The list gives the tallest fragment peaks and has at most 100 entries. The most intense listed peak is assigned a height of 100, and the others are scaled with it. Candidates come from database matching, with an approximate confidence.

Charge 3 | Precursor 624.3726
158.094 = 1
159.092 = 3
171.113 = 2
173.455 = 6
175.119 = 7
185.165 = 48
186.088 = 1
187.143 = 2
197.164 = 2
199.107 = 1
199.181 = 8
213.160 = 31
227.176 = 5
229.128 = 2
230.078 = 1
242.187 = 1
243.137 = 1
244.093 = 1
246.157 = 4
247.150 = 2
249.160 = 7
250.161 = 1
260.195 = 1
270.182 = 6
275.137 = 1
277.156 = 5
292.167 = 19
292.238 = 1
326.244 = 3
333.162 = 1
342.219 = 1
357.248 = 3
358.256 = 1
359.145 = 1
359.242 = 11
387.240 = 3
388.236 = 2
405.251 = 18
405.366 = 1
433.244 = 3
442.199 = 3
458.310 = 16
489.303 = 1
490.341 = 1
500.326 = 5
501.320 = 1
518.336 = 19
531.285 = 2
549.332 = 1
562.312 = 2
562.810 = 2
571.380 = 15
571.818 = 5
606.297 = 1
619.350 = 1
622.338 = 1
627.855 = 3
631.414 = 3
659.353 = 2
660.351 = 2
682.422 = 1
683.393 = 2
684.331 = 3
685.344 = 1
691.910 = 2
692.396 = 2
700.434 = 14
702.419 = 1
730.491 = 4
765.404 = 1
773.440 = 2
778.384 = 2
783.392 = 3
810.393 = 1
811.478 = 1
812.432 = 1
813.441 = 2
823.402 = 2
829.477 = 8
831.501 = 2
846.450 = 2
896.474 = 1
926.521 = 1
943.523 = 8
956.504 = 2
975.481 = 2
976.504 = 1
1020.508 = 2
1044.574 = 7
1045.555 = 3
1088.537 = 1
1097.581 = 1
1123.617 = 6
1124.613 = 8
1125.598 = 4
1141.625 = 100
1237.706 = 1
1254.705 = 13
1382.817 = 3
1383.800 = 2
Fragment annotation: 1141.625: y10, 185.165: a2, 213.160: b2, 292.167: int. YK, 518.336: int. LIYK, 405.251: int. IYK, 458.310: y4, 700.434: y6, 1254.705: y11, 359.242: y3, 199.181: int. LI-CO, 943.523: y8, 829.477: y7, 1124.613: y10-NH3, 249.160: int. IY-CO, 1044.574: y9, 175.119: y1, 1123.617: y10-H2O, 277.156: int. IY, 227.176: int. LI, 246.157: y2, 730.491: b6, 1382.817: y12, 326.244: b3, 627.855: y11++, 683.393: y12-NH3++, 562.810: y10-NH3++, 691.910: y12++, 229.128: y2-NH3, 171.113: int. PT-CO, 562.312: y10-H2O++, 773.440: y13++, 199.107: int. PT, 342.219: y3-NH3, 619.350: y11-NH3++, 158.094: y1-NH3, 489.303: b4, 244.093: int. NE, 811.478: y7-H2O, 682.422: y6-H2O, 242.187: int. KI
Call: VLIYKIPTNEELVIAR
How sure: firm
Modified residues: none
Elemental formula: C87H147N21O24
Monoisotopic mass: 1870.0928 Da
Mass error: +1.7 ppm
Bond coverage: 13 of 15
Protein match: Acetate kinase (ackA, Q8RED7)
Species: Fusobacterium nucleatum
Stretches of unproven order: V1-L2, E11-L12

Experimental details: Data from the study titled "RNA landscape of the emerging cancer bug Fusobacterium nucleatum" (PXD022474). Origin (species): Fusobacterium nucleatum subsp. nucleatum ATCC 23726. Proteins alkylated, acetone precipitated and trypsin digested; peptides desalted and analysed by nano LC-MS/MS on an Orbitrap Fusion with PicoView ion source. Recorded for this sample: strain: ATCC 23726. Proteolytic enzyme: trypsin. Instrument: Orbitrap Fusion; fragmentation: HCD.